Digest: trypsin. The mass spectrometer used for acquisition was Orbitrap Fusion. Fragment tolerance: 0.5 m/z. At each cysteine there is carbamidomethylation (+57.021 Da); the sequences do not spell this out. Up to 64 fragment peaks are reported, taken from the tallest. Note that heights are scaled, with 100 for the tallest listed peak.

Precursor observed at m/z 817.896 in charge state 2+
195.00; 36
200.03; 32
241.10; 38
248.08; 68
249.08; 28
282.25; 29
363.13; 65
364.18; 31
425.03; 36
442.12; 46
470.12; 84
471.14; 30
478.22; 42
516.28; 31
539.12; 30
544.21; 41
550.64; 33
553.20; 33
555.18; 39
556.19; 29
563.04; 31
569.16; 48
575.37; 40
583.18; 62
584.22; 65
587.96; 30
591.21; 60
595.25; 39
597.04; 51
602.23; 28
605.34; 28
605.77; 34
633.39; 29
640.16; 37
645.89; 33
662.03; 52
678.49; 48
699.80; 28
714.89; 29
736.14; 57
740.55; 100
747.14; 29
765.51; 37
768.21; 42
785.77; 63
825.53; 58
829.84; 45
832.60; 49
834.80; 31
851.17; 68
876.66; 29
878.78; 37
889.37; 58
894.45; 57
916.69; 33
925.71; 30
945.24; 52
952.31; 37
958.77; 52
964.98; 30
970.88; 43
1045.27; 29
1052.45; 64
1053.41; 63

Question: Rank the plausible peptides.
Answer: SNMHIYAQVIDDTK, near certain

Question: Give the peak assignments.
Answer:
470.12,b4
248.08,y2
363.13,y3
1052.45,y9
583.18,b5
591.21,y5
889.37,y8
478.22,y4
471.14,b4 iso1

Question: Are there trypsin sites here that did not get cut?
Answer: None were missed.

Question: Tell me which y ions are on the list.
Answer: y2, y3, y4, y5, y8 and y9.